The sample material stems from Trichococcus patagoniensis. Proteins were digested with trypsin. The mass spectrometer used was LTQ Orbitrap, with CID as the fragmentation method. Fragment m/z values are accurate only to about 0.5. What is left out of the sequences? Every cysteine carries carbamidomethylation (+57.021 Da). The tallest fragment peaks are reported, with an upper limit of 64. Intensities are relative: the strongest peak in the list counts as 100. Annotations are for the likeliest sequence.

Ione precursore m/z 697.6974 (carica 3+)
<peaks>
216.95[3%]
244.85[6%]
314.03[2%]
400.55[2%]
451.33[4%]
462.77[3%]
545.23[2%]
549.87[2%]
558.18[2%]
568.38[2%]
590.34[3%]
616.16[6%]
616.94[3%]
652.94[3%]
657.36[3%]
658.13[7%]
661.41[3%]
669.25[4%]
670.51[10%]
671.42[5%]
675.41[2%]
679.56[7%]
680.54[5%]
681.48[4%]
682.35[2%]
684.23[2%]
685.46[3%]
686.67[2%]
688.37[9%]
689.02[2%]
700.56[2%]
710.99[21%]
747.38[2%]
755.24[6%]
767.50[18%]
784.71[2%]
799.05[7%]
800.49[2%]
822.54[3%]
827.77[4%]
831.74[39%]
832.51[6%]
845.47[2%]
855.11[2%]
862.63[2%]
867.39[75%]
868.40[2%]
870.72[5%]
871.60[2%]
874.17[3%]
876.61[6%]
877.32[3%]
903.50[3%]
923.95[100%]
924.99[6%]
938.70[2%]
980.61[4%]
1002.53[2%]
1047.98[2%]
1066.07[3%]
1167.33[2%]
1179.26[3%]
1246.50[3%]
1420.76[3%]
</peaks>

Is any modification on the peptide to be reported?
No, there is none to report.

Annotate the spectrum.
* 747.38 = y(6)+
* 1420.76 = y(13)+
* 710.99 = y(13)++
* 767.50 = y(14)++ +L
* 831.74 = y(15)++ +E
* 867.39 = y(16)++ +A
* 923.95 = y(17)++ +I
* 980.61 = y(18)++ +L
* 558.18 = b(5)+
* 462.77 = b(9)++

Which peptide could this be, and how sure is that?
MLIAELPGVGAEYPMSREK
Conf.: secure

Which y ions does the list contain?
y6, y13, y14, y15, y16, y17 and y18.

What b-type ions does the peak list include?
b5 and b9.

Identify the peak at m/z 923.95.
mz=923.95; ion=y(17)++; description=the last 17 residues (IAELPGVGAEYPMSREK), charge 2+